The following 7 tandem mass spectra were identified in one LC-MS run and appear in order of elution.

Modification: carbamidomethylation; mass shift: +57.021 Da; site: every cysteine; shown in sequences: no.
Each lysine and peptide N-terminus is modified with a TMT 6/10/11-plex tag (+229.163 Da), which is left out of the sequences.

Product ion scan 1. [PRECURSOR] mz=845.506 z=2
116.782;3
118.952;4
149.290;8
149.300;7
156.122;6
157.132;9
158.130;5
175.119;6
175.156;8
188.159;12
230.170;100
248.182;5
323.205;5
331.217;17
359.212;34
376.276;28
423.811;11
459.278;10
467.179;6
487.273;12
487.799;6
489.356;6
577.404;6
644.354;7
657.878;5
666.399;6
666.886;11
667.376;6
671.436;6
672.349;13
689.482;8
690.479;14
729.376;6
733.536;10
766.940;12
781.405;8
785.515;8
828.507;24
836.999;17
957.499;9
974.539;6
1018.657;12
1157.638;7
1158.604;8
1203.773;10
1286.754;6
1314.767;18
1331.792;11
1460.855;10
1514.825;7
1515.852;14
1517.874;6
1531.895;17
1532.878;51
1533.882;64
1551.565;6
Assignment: EQGQGDLKK
P(correct): 98%
Formula: C65[13C]12H131N16[15N]3O22 | Matched intensity: 44% | Precursor neutral mass: 1688.997 Da
Assignments: 230.170 cleaved tag, 331.217 a1, 359.212 b1, 376.276 y1, 459.278 a2, 487.273 b2, 644.354 a4, 657.878 b8²⁺, 666.399 y8²⁺, 672.349 b4, 729.376 b5, 733.536 y2, 836.999 precursor-NH3²⁺, 957.499 b7, 1018.657 y5, 1286.754 a8, 1314.767 b8, 1331.792 y8

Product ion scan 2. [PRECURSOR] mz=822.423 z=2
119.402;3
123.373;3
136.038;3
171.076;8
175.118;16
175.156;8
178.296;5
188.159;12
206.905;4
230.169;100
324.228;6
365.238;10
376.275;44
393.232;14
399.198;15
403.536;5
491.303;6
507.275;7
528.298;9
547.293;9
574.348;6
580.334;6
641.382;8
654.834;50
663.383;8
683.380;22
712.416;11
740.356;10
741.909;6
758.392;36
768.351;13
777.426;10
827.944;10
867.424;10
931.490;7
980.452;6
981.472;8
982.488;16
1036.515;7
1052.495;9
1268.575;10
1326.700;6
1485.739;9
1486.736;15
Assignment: YNTCVNATDK
P(correct): 99%
Formula: C64[13C]8H116N16[15N]2O23S | Matched intensity: 48% | Precursor neutral mass: 1642.831 Da
Assignments: 230.169 cleaved tag, 365.238 a1, 376.275 y1, 393.232 b1, 491.303 y2, 507.275 b2, 574.348 y3-H2O, 580.334 a3, 663.383 y4, 740.356 a4, 768.351 b4, 777.426 y5, 867.424 b5, 981.472 b6, 1036.515 y7, 1052.495 b7, 1268.575 b9

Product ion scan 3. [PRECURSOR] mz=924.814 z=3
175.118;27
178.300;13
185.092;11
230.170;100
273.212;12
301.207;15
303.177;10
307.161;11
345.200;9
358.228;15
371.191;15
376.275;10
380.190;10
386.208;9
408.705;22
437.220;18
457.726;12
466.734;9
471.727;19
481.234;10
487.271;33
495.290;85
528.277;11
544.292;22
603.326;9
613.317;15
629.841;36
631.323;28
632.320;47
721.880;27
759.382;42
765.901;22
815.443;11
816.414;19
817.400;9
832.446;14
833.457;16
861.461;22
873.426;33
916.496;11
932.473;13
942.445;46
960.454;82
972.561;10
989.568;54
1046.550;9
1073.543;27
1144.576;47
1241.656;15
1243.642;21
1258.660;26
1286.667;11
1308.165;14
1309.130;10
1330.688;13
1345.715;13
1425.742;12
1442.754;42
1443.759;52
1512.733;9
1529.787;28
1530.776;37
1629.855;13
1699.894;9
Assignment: AGEGSQGGSLAVSPSPGDKPMTQR
P(correct): 99%
Formula: C110[13C]8H196N32[15N]2O40S | Matched intensity: 75% | Protein: Membrane protein FAM174A (Fam174a, Q9D3L0) | Protein's organism: Mus musculus | Precursor neutral mass: 2771.420 Da
Assignments: 175.118 y1, 185.092 int SP, 230.170 cleaved tag, 273.212 a1, 301.207 b1, 303.177 y2, 358.228 b2, 371.191 int VSPS, 386.208 y3-H2O, 487.271 b3, 495.290 y6²⁺, 544.292 b4, 603.326 a5, 613.317 b5-H2O, 629.841 y9²⁺, 631.323 b5, 632.320 y5, 721.880 y11²⁺, 759.382 b6, 816.414 b7, 873.426 b8, 942.445 b9-H2O, 960.454 b9, 972.561 y6-NH3, 989.568 y6, 1073.543 b10, 1144.576 b11, 1241.656 y9-NH3, 1243.642 b12, 1258.660 y9, 1330.688 b13, 1345.715 y10, 1425.742 y11-NH3, 1442.754 y11, 1443.759 y11+i, 1529.787 y12, 1699.894 y14

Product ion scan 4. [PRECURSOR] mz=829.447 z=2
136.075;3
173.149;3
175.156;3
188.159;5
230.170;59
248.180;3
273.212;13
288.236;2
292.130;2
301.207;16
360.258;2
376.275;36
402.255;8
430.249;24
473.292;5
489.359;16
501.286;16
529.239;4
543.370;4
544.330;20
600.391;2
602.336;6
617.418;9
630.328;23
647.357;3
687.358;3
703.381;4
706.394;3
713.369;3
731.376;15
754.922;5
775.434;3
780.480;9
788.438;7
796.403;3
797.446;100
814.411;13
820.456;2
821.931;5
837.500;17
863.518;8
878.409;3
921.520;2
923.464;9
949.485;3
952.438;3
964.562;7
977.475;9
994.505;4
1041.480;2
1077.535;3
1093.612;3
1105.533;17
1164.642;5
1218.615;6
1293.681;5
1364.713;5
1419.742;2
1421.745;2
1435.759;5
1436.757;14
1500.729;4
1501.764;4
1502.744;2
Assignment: AEAETM[Oxidation]YQIK
P(correct): 99%
Formula: C67[13C]8H122N14[15N]2O23S | Matched intensity: 74% | Protein: Keratin, type II cytoskeletal 8 (Krt8, P11679) | Protein's organism: Mus musculus | Precursor neutral mass: 1656.879 Da
Assignments: 136.075 imm(Y), 230.170 cleaved tag, 273.212 a1, 301.207 b1, 376.275 y1, 402.255 a2, 430.249 b2, 473.292 a3, 489.359 y2, 501.286 b3, 600.391 y3-NH3, 602.336 a4, 617.418 y3, 630.328 b4, 703.381 a5, 713.369 b5-H2O, 731.376 b5, 780.480 y4, 797.446 precursor-CH4SO²⁺, 814.411 b6-CH4SO, 863.518 y5-CH4SO, 878.409 b6, 964.562 y6-CH4SO, 977.475 b7-CH4SO, 1041.480 b7, 1093.612 y7-CH4SO, 1105.533 b8-CH4SO, 1164.642 y8-CH4SO, 1218.615 b9-CH4SO, 1293.681 y9-CH4SO

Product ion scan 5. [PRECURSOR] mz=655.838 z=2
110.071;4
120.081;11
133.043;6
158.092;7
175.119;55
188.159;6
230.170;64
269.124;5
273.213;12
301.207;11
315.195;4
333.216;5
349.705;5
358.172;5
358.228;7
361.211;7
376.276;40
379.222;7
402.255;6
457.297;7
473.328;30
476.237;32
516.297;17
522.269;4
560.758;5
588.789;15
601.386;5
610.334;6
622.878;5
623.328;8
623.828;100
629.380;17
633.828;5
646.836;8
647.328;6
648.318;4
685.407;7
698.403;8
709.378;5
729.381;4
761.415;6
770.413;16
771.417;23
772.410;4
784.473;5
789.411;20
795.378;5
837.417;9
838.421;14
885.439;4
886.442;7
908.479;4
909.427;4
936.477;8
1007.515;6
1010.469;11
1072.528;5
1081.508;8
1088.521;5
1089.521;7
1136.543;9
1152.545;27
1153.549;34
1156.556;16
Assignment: ATNLCFAER
P(correct): 99%
Formula: C53[13C]4H92N15[15N]O17S | Matched intensity: 36% | Precursor neutral mass: 1309.661 Da
Assignments: 120.081 imm(F), 133.043 imm(C(cam)), 158.092 y1-NH3, 175.119 y1, 230.170 cleaved tag, 273.213 a1, 301.207 b1, 358.172 y3-NH3, 402.255 b2, 516.297 b3, 522.269 y4, 601.386 a4, 629.380 b4, 646.836 precursor-H2O²⁺, 647.328 precursor-NH3²⁺, 761.415 a5, 789.411 b5, 795.378 y6, 908.479 a6, 909.427 y7, 936.477 b6, 1007.515 b7, 1010.469 y8

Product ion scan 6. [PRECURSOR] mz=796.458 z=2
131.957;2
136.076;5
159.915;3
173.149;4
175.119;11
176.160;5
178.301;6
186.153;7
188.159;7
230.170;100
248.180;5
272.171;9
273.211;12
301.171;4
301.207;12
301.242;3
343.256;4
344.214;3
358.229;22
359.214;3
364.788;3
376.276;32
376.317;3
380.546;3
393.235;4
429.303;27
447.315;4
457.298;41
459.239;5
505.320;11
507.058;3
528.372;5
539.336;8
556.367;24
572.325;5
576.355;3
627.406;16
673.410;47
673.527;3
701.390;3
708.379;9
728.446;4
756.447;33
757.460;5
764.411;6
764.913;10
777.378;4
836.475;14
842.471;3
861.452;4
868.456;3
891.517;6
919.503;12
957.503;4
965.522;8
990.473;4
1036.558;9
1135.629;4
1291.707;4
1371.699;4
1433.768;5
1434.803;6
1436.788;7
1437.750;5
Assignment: AGVVAEYPAEK
P(correct): 99%
Formula: C67[13C]8H120N14[15N]2O21 | Matched intensity: 69% | Precursor neutral mass: 1590.901 Da
Assignments: 136.076 imm(Y), 230.170 cleaved tag, 273.211 a1, 301.207 b1, 358.229 b2, 376.276 y1, 429.303 a3, 457.298 b3, 505.320 y2, 528.372 a4, 556.367 b4, 576.355 y3, 627.406 b5, 673.410 y4, 756.447 b6, 836.475 y5, 891.517 a7, 919.503 b7, 965.522 y6, 1036.558 y7, 1135.629 y8, 1291.707 y10

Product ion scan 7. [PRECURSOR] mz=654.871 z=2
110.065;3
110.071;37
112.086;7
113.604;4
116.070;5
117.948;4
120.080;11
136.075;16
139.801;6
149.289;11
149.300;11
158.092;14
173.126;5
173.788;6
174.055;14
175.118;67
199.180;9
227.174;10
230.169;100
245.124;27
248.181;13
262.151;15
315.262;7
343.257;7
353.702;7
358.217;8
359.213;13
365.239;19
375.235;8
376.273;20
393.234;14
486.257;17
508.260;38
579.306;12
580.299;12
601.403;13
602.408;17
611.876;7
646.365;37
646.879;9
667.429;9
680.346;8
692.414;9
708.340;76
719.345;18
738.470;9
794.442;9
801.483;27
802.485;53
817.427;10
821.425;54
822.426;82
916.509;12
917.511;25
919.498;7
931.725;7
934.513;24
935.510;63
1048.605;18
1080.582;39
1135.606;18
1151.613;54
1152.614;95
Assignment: YDAEILLSR
P(correct): 99%
Formula: C56[13C]4H98N13[15N]O18 | Matched intensity: 39% | Protein: Chloride channel CLIC-like protein 1 (Clcc1, Q99LI2) | Protein's organism: Mus musculus | Precursor neutral mass: 1307.727 Da
Assignments: 112.086 imm(R-NH3), 136.075 imm(Y), 158.092 y1-NH3, 175.118 y1, 230.169 cleaved tag, 245.124 y2-NH3, 262.151 y2, 365.239 a1, 375.235 y3, 393.234 b1, 508.260 b2, 601.403 y5, 680.346 a4, 708.340 b4, 801.483 y7, 821.425 b5, 916.509 y8, 934.513 b6

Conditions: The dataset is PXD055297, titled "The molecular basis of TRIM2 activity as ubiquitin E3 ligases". Organisms in this study: Homo sapiens and Mus musculus. Sample details: method: TMT isobaric labelling, high pH reversed-phase fractionation, nanoLC-MS/MS DDA; fraction: fraction 10. Proteins were subjected to digestion with trypsin. Fragmented by HCD.